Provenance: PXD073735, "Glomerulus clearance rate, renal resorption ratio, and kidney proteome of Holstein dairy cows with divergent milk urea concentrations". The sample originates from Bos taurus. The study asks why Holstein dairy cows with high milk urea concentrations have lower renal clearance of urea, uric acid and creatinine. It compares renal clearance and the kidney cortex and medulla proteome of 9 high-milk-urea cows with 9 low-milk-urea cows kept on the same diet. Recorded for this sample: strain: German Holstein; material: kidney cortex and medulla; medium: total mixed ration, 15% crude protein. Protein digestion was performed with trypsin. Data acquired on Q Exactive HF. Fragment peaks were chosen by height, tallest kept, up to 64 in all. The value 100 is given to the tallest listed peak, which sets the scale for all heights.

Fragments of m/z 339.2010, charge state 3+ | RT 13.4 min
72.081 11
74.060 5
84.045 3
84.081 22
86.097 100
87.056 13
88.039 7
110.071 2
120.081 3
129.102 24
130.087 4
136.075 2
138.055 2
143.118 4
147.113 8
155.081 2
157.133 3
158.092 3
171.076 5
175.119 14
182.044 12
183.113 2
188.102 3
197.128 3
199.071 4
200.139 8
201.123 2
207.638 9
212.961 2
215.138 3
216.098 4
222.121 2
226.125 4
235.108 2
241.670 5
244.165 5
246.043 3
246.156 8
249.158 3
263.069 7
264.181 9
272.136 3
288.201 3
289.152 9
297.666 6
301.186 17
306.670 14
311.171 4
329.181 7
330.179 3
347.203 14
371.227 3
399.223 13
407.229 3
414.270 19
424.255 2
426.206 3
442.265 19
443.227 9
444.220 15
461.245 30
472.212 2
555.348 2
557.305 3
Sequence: AKEIINTAR
Match confidence: 99%
Next best: -
PTMs: none; Elemental formula: C43H78N14O14; Precursor error: -1.0 ppm; Backbone bonds with an ion: 7 of 8; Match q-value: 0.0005; From protein: Selenocysteine lyase (SCLY, A2VDS1); Position in protein: 64-72; Protein's organism: Bos taurus; Observed mass: 1014.581 Da
Peak assignments: 74.060 -> imm T, 84.045 -> imm E-18, 84.081 -> imm K-17, 86.097 -> imm L/I, 87.056 -> imm N, 158.092 -> y(1)-17, 175.119 -> y(1), 183.113 -> b(2)-17, 188.102 -> NT-28 internal, 200.139 -> b(2), 216.098 -> NT internal, 222.121 -> y(4)-18(2+), 246.156 -> y(2), 301.186 -> a(3), 311.171 -> b(3)-18, 329.181 -> b(3), 330.179 -> y(3)-17, 347.203 -> y(3), 371.227 -> KEI internal, 414.270 -> a(4), 424.255 -> b(4)-18, 442.265 -> b(4), 444.220 -> y(4)-17, 461.245 -> y(4), 555.348 -> b(5), 557.305 -> y(5)-17